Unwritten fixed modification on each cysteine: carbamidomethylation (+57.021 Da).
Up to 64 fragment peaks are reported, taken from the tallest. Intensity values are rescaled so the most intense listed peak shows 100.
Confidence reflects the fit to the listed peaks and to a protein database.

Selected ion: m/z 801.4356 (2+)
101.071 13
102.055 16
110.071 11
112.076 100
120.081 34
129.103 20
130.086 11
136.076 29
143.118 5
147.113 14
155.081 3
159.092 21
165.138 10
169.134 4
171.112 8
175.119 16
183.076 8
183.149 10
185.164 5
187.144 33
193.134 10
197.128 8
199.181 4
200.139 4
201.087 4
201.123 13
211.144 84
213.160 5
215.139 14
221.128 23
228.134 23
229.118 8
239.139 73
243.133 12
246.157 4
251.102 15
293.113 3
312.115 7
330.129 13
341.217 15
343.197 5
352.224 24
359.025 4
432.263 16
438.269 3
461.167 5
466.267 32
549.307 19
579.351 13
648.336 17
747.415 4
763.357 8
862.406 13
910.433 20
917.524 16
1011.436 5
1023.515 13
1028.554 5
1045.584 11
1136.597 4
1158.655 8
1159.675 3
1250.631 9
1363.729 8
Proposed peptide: [Acetyl]-PVLNLIFDSEWVK
P(correct): 99%
Modifications: acetylation on the N-terminus; Formula: C77H116N16O21; Monoisotopic mass: 1600.8501 Da; Mass error: +4.1 ppm; Organism: Homo sapiens; Observed mass: 1600.857 Da; Order not fixed by the main ion series: P1-V2, S9-E10, W11-V12
Peak assignments:
101.071 13 ?
102.055 16 immonium E
110.071 11 ?
112.076 100 a1
120.081 34 immonium F
129.103 20 y1-H2O
130.086 11 y1-NH3
136.076 29 ?
143.118 5 ?
147.113 14 y1
155.081 3 ?
159.092 21 immonium W
165.138 10 ?
169.134 4 ?
171.112 8 ?
175.119 16 ?
183.076 8 ?
183.149 10 ?
185.164 5 internal VL-CO
187.144 33 ?
193.134 10 ?
197.128 8 ?
199.181 4 ?
200.139 4 internal LN-CO
201.087 4 ?
201.123 13 ?
211.144 84 a2
213.160 5 internal VL
215.139 14 ?
221.128 23 b2-H2O
228.134 23 internal LN
229.118 8 ?
239.139 73 b2
243.133 12 ?
246.157 4 ?
251.102 15 ?
293.113 3 ?
312.115 7 ?
330.129 13 ?
341.217 15 internal LNL
343.197 5 ?
352.224 24 b3
359.025 4 ?
432.263 16 y3
438.269 3 a4
461.167 5 ?
466.267 32 b4
549.307 19 ?
579.351 13 b5
648.336 17 y5
747.415 4 ?
763.357 8 y6
862.406 13 ?
910.433 20 y7
917.524 16 ?
1011.436 5 ?
1023.515 13 y8
1028.554 5 ?
1045.584 11 ?
1136.597 4 y9
1158.655 8 ?
1159.675 3 ?
1250.631 9 ?
1363.729 8 y11

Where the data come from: Source species: Homo sapiens. Experimental condition: material: ejaculated spermatozoa. Enzyme: trypsin. The experiment used HCD for fragmentation.